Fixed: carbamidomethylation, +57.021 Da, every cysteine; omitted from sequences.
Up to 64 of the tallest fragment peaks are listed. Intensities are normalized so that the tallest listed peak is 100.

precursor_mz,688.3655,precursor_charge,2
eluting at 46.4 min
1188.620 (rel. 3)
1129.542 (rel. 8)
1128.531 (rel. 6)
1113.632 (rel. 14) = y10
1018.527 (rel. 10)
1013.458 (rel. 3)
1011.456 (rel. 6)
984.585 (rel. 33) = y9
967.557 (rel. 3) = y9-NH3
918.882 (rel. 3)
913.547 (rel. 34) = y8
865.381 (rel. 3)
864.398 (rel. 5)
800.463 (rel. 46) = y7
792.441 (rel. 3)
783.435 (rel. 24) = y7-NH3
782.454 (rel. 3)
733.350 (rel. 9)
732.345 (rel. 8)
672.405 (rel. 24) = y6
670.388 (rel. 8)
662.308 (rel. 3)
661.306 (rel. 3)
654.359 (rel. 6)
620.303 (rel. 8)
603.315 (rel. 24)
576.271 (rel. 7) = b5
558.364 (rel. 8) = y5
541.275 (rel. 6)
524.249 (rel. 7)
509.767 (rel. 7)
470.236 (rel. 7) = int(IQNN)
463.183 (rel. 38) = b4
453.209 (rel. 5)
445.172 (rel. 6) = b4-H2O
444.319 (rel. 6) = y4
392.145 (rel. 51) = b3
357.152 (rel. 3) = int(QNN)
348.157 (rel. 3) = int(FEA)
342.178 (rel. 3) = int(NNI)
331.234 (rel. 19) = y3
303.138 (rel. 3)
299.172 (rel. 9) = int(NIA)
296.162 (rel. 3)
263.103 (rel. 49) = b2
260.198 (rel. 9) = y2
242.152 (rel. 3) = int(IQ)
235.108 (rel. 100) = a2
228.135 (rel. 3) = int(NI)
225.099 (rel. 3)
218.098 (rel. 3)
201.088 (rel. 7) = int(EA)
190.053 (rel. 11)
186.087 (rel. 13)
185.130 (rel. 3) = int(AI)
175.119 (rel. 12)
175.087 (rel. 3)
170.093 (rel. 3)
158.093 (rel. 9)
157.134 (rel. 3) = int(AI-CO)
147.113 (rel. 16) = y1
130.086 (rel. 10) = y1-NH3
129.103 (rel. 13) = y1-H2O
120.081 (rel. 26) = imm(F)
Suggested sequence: DFEAIQNNIALK, 99%
Formula: C61H98N16O20 | Calculated monoisotopic mass: 1374.7143 Da | Precursor mass error: +1.5 ppm | Share of listed intensity explained: 73% | Bonds covered: 10 of 11 | Source protein: Protein cramped-like (CRAMP1, Q96RY5) | Organism: Homo sapiens | Measured neutral mass: 1374.716 Da | Order taken from the database: D1-F2

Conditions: The sample derives from Homo sapiens. Peptides were generated by digestion with trypsin. Fragmented using HCD.